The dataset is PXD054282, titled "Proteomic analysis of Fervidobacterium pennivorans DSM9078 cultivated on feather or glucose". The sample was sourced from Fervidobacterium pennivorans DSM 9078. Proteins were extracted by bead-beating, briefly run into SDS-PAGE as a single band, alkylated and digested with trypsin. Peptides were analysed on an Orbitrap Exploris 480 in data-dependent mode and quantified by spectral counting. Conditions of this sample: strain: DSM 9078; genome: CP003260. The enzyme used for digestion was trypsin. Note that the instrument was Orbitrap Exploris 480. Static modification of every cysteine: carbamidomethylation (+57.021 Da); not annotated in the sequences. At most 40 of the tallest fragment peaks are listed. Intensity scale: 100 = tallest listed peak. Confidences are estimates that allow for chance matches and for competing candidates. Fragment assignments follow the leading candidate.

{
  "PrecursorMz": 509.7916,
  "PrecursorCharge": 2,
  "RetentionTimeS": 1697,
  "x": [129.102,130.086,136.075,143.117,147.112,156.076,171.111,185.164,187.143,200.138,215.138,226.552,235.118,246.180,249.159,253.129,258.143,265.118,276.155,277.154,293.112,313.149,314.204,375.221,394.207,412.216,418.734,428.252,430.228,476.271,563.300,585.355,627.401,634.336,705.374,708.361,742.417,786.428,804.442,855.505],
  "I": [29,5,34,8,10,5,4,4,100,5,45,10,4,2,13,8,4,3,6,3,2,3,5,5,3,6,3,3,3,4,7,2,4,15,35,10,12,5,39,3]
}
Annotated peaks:
y1-H2O	129.102
y1-NH3	130.086
int VA-CO	143.117
y1	147.112
int VA	171.111
a2	187.143
b2	215.138
y2-H2O	258.143
y2	276.155
b3	314.204
y3	375.221
y8-NH3²⁺	394.207
y4	476.271
y5	563.300
y6	634.336
y7	705.374
y8-H2O	786.428
y8	804.442
Interpretation: TLVAASTVEK (99%)
Elemental formula: C44H79N11O16 | Theoretical neutral mass: 1017.5706 Da | Error: -1.9 ppm | Source protein: Large ribosomal subunit protein uL18 (rplR, H9UD81) | Position in protein: 52-61 | Organism: Fervidobacterium pennivorans | Precursor neutral mass: 1017.569 Da